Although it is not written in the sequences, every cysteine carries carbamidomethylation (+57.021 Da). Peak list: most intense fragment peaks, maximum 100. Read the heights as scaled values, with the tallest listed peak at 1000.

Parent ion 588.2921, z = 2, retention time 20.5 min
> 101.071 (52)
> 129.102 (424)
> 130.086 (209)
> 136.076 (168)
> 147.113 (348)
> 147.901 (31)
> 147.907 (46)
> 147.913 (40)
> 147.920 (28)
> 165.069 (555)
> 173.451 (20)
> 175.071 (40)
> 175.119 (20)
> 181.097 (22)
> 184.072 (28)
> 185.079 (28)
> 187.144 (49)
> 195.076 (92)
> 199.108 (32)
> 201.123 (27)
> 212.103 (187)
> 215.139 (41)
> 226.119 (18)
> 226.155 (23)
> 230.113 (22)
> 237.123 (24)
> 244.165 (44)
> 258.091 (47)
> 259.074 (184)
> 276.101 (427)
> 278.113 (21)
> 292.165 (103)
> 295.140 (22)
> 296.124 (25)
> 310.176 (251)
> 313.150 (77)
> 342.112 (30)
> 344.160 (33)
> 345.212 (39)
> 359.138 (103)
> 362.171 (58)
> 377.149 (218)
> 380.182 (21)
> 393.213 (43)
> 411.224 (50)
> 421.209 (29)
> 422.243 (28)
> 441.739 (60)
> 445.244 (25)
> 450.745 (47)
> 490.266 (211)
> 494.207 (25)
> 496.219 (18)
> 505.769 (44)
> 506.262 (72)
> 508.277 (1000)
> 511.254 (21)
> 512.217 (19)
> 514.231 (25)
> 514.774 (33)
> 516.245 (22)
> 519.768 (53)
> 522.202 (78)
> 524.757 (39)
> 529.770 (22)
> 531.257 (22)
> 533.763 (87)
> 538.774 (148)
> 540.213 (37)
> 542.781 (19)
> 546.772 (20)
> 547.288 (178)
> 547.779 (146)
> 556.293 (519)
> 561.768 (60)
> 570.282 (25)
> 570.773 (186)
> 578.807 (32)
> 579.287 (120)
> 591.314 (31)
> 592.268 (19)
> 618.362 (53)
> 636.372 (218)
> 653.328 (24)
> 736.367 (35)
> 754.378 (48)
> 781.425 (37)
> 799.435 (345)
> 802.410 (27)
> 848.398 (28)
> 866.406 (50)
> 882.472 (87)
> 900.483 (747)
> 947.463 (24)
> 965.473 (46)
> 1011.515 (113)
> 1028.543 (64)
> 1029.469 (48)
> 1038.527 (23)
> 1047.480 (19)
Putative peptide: M(ox)QTYKPTYK [very strong, 99%]
Chemical formula: C53H82N12O16S
Theoretical neutral mass: 1174.5692 Da
Explained intensity: 72%
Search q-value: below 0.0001
Precursor neutral mass: 1174.570 Da
Stretches of unproven order: none
Ion assignments:
* 147.113 = y1 +K
* 310.176 = y2 +Y
* 411.224 = y3 +T
* 508.277 = y4 +P
* 636.372 = y5 +K
* 799.435 = y6 +Y
* 900.483 = y7 +T
* 450.745 = y7 2+
* 1028.543 = y8 +Q
* 514.774 = y8 2+
* 276.101 = b2 +M(ox)Q
* 377.149 = b3 +T
* 540.213 = b4 +Y
* 866.406 = b7 +KPT
* 1029.469 = b8 +Y
* 129.102 = y1-H2O
* 130.086 = y1-NH3
* 292.165 = y2-H2O
* 393.213 = y3-H2O
* 490.266 = y4-H2O
* 618.362 = y5-H2O
* 781.425 = y6-H2O
* 882.472 = y7-H2O
* 441.739 = y7-H2O 2+
* 1011.515 = y8-NH3
* 505.769 = y8-H2O 2+
* 506.262 = y8-NH3 2+
* 212.103 = b2-CH4SO
* 258.091 = b2-H2O
* 259.074 = b2-NH3
* 313.150 = b3-CH4SO
* 359.138 = b3-H2O
* 522.202 = b4-H2O
* 802.410 = b7-CH4SO
* 848.398 = b7-H2O
* 965.473 = b8-CH4SO
* 512.217 = a4
* 556.293 = precursor-CH4SO 2+
* 579.287 = precursor-H2O 2+
* 181.097 = int. PT-H2O
* 199.108 = int. PT
* 226.155 = int. KP
* 230.113 = int. QT
* 344.160 = int. PTY-H2O
* 362.171 = int. PTY
* 101.071 = imm Q
* 136.076 = imm Y

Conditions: Species listed for the study: Sulfurospirillum multivorans and Sulfurospirillum cavolei NBRC 109482. Sample details: material: cells; extract: crude extract, short SDS gel cleanup. Digestion of the proteins employed trypsin. For these measurements the instrument was Orbitrap Fusion and fragmentation was done by HCD.